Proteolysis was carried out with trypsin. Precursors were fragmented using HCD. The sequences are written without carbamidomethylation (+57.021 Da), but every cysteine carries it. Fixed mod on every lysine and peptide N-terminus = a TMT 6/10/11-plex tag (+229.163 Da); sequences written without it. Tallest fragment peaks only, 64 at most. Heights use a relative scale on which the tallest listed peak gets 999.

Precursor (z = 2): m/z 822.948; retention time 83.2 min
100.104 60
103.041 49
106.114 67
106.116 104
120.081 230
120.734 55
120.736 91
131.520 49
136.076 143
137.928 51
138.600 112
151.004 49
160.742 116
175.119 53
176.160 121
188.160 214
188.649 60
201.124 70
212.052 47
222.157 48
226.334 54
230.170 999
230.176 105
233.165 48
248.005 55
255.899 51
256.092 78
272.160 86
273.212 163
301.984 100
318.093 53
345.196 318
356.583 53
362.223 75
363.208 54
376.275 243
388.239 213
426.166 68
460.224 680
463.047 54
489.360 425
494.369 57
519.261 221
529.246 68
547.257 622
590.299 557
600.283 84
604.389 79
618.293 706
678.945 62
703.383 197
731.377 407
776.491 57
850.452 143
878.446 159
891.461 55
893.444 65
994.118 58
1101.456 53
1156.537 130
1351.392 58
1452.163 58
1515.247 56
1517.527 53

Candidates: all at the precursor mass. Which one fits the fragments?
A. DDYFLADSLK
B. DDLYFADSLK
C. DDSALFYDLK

DDSALFYDLK, listed as C.

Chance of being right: 0.99
Annotated peaks:
120.081 → Imm-F
136.076 → Imm-Y
230.170 → intact tag
272.160 → int SAL
345.196 → b1
376.275 → y1
426.166 → int FYD
460.224 → b2
489.360 → y2
519.261 → a3
529.246 → b3-18
547.257 → b3
590.299 → a4
600.283 → b4-18
604.389 → y3
618.293 → b4
703.383 → a5
731.377 → b5
850.452 → a6
878.446 → b6
1156.537 → b8